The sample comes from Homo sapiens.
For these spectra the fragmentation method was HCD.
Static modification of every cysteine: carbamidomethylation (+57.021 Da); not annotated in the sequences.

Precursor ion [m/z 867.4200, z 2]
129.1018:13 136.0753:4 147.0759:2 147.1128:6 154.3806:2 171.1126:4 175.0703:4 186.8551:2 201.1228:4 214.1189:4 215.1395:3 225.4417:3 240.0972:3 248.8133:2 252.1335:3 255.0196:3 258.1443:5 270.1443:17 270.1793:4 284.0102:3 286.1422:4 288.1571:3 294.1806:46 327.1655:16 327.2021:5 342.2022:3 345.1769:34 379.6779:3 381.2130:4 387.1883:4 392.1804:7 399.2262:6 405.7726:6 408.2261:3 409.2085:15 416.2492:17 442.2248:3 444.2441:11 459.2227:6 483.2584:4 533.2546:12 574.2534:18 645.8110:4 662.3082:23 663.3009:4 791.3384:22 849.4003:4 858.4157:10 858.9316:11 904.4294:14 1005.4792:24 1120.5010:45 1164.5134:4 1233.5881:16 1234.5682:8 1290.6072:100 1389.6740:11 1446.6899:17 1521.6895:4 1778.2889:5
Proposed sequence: SSLGVGLDTLEEQEEK [99%]
Modified residues: none; Elemental formula: C72H120N18O31; Mass error: -6.5 ppm; Matched intensity: 71%; Protein's organism: Homo sapiens; Measured neutral mass: 1732.825 Da; Order not shown by the fragments: Q13-E15
Ion assignments: 129.1018 [y1-H2O], 147.0759 [a2], 147.1128 [y1], 171.1126 [internal LG], 175.0703 [b2], 201.1228 [internal SL], 214.1189 [internal GVG], 215.1395 [internal TL], 258.1443 [y2-H2O], 270.1443 [b3-H2O], 270.1793 [internal LGV], 286.1422 [internal GLD], 288.1571 [b3], 327.1655 [b4-H2O], 327.2021 [internal LGVG], 345.1769 [b4], 387.1883 [y3-H2O], 416.2492 [a5], 444.2441 [b5], 483.2584 [b6-H2O], 533.2546 [y4], 645.8110 [y11++], 662.3082 [y5], 791.3384 [y6], 858.4157 [p-H2O++], 904.4294 [y7], 1005.4792 [y8], 1120.5010 [y9], 1233.5881 [y10], 1290.6072 [y11], 1389.6740 [y12], 1446.6899 [y13]